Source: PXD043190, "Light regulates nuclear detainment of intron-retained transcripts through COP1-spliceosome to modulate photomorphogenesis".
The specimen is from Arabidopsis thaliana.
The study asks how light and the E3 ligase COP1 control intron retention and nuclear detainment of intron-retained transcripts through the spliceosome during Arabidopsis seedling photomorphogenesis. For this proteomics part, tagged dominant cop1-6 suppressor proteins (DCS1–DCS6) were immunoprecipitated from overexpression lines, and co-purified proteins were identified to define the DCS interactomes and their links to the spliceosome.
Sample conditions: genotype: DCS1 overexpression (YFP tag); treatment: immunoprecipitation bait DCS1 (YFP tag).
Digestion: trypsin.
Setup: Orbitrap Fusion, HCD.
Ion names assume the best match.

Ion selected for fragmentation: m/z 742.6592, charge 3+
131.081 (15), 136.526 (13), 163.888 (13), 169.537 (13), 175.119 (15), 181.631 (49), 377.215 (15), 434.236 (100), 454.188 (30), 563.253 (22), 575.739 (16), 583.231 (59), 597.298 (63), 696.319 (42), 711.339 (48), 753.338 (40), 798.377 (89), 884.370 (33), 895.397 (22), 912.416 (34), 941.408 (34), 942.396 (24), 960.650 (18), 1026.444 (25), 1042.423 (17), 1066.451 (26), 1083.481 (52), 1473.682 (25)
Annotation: 175.119 [y1 +R], 377.215 [y3 +TT], 434.236 [y4 +G], 597.298 [y5 +Y], 711.339 [y6 +N], 798.377 [y7 +S], 912.416 [y8 +N], 1026.444 [y9 +N], 1083.481 [y10 +G], 454.188 [b4], 583.231 [b5 +E], 696.319 [b6 +L], 753.338 [b7 +G], 884.370 [b8 +M], 941.408 [b9 +G], 895.397 [y8-NH3], 1066.451 [y10-NH3], 563.253 [b11-H2O^2]
Ranked matches:
1. ANMHELGMGTTGNNSNYGTTR 99%
Elemental formula: C88H140N30O34S2
Monoisotopic mass: 2224.9590 Da
Share of listed intensity explained: 79%
Order not fixed by the main ion series: A1-H4